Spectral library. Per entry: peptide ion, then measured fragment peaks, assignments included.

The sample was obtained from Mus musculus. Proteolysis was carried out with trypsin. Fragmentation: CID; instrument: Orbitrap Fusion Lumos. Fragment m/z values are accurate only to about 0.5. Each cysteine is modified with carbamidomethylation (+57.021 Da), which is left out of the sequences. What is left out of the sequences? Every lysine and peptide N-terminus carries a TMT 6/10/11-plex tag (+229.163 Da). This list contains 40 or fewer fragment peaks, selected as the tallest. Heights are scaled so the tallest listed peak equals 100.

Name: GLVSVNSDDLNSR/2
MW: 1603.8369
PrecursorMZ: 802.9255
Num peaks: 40
287.2 13 b1
359.2 4 y3-NH3
372.4 19 a2
400.3 33 b2
471.6 16
489.3 78 y4
499.3 38 b3
568.3 8 b4-H2O
586.4 27 b4
604.3 83 y5
605.3 6 y5 M+1
657.4 8 a5
667.5 9 b5-H2O
685.4 23 b5
736.4 12
770.9 9
772.3 20
781.0 6
785.1 16
786.2 8
787.9 9
794.1 78 precursor-H2O++
886.4 5 b7
903.4 6 y8-NH3
920.4 23 y8
1001.5 85 b8
1019.5 14 y9
1106.7 54 y10
1116.7 100 b9
1205.7 30 y11
1229.7 12 b10
1318.8 5 y12
1343.8 6 b11
1375.7 14
1430.7 5 b12
1446.8 15
1447.8 17
1448.8 10
1449.8 21
1450.8 10
How sure: confident, 99%